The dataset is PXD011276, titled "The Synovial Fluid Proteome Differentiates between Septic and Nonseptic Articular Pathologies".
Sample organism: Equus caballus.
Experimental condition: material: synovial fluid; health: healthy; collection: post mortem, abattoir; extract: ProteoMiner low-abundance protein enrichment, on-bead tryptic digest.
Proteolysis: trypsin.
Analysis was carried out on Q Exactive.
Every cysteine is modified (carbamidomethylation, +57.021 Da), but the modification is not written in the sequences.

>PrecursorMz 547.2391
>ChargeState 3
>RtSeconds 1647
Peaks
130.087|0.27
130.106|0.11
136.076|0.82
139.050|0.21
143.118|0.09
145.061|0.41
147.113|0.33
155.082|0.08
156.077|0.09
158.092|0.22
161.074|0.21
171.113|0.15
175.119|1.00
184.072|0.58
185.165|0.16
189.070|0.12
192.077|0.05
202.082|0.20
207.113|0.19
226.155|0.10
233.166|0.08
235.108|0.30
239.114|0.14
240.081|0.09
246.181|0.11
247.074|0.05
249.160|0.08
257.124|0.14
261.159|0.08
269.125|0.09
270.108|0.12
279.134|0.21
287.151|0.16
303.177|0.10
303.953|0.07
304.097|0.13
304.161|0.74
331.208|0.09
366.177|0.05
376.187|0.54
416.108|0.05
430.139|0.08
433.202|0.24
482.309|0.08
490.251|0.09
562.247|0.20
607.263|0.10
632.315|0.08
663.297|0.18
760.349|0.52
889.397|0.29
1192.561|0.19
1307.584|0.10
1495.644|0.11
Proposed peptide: GSGMDFREPTEEER
Estimated confidence: 99%
Mods: none; Molecular formula: C66H102N20O27S; Calculated monoisotopic mass: 1638.6944 Da; Precursor mass error: +0.7 ppm; Explained intensity: 50%; Bonds covered: 11 of 13; Protein match: Eukaryotic translation initiation factor 4H (EIF4H, A0A9L0RKW5); Residues: 252-265; Taxon: Equus caballus; Measured neutral mass: 1638.695 Da; Residues the ladder does not order: G1-S2, F6-R7
Fragment annotation: b2 (145.061), y1-NH3 (158.092), internal GM-CO (161.074), y1 (175.119), b3-H2O (184.072), internal GM (189.070), b3 (202.082), internal MD (247.074), internal GMD (304.097), y2 (304.161), b5-H2O (430.139), y3 (433.202), y4 (562.247), y5 (663.297), y6 (760.349), y7 (889.397), y9 (1192.561), y10 (1307.584), y12 (1495.644)